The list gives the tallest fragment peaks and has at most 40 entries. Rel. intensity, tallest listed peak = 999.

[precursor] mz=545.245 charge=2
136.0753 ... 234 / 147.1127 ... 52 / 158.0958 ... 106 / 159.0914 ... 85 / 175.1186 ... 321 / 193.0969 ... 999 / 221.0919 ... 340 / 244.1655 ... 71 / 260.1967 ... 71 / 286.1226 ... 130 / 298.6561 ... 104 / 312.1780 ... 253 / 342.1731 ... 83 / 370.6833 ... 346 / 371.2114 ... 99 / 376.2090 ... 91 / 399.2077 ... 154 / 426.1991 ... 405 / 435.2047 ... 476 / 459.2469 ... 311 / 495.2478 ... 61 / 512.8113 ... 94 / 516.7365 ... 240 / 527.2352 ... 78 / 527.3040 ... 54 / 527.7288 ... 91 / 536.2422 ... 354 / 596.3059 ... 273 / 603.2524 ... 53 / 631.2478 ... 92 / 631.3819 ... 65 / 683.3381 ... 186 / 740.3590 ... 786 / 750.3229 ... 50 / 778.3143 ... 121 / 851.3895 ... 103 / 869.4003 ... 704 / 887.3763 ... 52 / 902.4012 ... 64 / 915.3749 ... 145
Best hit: GYEGSHFHR (confidence 99%)
Modified residues: none
Formula: C48H64N16O14
Calculated mass: 1088.4788 Da
Backbone bonds with an ion: 8 of 8
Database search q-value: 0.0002
Stretches of unproven order: none
Interpreted peaks: 136.08 -> immonium Y, 175.12 -> y1, 193.10 -> a2, 221.09 -> b2, 298.66 -> y4^2+, 312.18 -> y2, 342.17 -> y5^2+, 370.68 -> y6^2+, 426.20 -> y7-H2O^2+, 435.20 -> y7^2+, 459.25 -> y3, 516.74 -> y8^2+, 536.24 -> parent-H2O^2+, 596.31 -> y4, 603.25 -> a6, 631.25 -> b6, 683.34 -> y5, 740.36 -> y6, 750.32 -> a7, 778.31 -> b7, 851.39 -> y7-H2O, 869.40 -> y7, 887.38 -> a8, 915.37 -> b8

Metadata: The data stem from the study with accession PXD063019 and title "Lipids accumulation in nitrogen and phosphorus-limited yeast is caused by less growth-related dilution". Organisms in this study: Yarrowia lipolytica and Rhodotorula toruloides. The proteins underwent trypsin digestion. The peptide ions were fragmented by HCD.